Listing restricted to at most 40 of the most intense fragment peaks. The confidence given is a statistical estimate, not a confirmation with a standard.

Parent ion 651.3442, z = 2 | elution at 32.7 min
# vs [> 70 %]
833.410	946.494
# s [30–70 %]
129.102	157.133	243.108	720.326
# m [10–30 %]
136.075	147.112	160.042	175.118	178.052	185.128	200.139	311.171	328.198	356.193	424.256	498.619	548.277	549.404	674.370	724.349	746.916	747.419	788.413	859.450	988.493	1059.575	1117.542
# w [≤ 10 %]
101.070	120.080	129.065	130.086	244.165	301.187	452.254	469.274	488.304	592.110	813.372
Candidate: GANLLID(cam)STGQR
Reliability: good, 90%
Modified residues: carbamidomethylation on D7 | Monoisotopic mass: 1300.6735 Da | Share of listed intensity explained: 50% | Bonds covered: 7 of 11 | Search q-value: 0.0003 | Protein: Mitogen-activated protein kinase kinase kinase 1 (Map3k1, P53349) | Position in protein: 1353-1364 | Order not fixed by the main ion series: G1-A2, S8-Q11
Fragment matches: a2 = 101.07; b2 = 129.07; y1 = 175.12; b3 = 243.11; a4 = 328.20; b4 = 356.19; b5-NH3 = 452.25; b5 = 469.27; y5 = 548.28; y6 = 720.33; y7 = 833.41; y8 = 946.49; y9 = 1059.58

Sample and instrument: Sample source (organism): Mus musculus. Sample conditions: material: keratinocytes; genotype: Cre-inducible TurboID-MAP3K1 transgenic. The proteins underwent trypsin digestion. Spectra were acquired by HCD fragmentation; the instrument was Orbitrap Eclipse.